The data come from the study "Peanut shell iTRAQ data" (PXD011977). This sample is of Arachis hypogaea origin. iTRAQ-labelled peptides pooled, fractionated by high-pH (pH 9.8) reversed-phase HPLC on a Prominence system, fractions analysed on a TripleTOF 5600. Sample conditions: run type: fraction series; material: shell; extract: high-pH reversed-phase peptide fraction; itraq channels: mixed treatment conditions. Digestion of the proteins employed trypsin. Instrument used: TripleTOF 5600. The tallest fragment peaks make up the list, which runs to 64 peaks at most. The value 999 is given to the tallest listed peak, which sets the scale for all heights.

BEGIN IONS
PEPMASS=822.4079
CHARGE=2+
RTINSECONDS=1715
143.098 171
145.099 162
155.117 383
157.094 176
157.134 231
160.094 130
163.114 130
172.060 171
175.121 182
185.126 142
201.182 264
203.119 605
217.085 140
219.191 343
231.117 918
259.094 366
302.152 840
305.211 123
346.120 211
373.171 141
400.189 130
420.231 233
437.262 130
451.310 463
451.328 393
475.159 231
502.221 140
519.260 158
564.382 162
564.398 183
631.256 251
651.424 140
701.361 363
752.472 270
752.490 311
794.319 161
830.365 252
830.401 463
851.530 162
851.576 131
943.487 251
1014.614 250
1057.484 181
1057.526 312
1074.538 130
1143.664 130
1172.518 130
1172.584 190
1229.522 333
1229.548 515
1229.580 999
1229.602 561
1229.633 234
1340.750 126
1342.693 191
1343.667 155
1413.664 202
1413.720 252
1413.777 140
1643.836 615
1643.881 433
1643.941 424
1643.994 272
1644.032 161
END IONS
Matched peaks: 175.121 [y1 +R]; 701.361 [y5]; 830.401 [y6 +E]; 943.487 [y7 +I]; 1057.526 [y8 +N]; 1229.580 [y10 +GD]; 1413.720 [y12 +AI]; 231.117 [b2 +VM]; 302.152 [b3 +A]; 420.231 [y3-NH3]; 203.119 [a2]
Candidate sequences: {"VMAIGDNIETYYVR": "99%"}
PTMs: none
Error: -0.8 ppm
Backbone bonds with an ion: 8 of 13
Measured neutral mass: 1642.801 Da